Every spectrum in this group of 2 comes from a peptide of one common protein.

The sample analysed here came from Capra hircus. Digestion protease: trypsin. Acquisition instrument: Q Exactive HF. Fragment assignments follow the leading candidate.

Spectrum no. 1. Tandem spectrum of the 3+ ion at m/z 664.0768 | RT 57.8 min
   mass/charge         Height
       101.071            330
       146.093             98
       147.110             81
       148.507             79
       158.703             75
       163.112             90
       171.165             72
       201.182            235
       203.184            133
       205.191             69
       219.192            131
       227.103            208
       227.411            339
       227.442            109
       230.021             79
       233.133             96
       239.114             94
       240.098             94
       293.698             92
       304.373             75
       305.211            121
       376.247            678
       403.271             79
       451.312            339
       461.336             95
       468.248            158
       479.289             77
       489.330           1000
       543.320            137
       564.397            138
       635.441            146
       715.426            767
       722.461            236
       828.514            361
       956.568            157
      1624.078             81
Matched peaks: 489.33 (b2); 715.43 (b4); 376.25 (b1); 828.51 (b5); 451.31 (y1); 101.07 (Q immonium); 722.46 (y4); 956.57 (b6); 635.44 (y3); 564.40 (y2); 305.21 (whole tag); 461.34 (a2)
Peptide: [+304.2054]-ALPELQQALSALK[+304.2054], 99%

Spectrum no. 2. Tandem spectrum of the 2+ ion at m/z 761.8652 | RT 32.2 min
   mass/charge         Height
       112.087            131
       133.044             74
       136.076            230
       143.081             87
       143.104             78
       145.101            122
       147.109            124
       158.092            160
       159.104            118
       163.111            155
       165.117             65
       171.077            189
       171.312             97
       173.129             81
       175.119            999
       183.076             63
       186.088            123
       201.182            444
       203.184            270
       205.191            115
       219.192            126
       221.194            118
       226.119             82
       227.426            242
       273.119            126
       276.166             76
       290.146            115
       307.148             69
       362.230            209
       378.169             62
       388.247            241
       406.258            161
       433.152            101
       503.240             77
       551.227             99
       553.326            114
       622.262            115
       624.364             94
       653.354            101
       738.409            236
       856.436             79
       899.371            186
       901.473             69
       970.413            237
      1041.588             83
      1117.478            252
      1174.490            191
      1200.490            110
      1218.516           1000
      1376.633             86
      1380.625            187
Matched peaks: 175.12 (y1); 1117.48 (y9); 970.41 (y8); 738.41 (b4); 136.08 (Y immonium); 899.37 (y7); 406.26 (b1); 158.09 (y1-NH3); 112.09 (R-NH3 immonium); 273.12 (y2-NH3); 290.15 (y2); 622.26 (y5); 553.33 (b2); 433.15 (y3-NH3); 551.23 (y4); 624.36 (b3); 133.04 (C(cam) immonium); 901.47 (b5)
Peptide: [+304.2054]-TFANYATC[+57.0215]DR, 99%

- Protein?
  NAD(+) hydrolase SARM1 (SARM1, A0A452DP93).

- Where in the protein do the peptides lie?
  ALPELQQALSALK (68-80), TFANYATCDR (475-484).

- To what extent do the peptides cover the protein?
  Of 728 residues, they cover 23 (3%).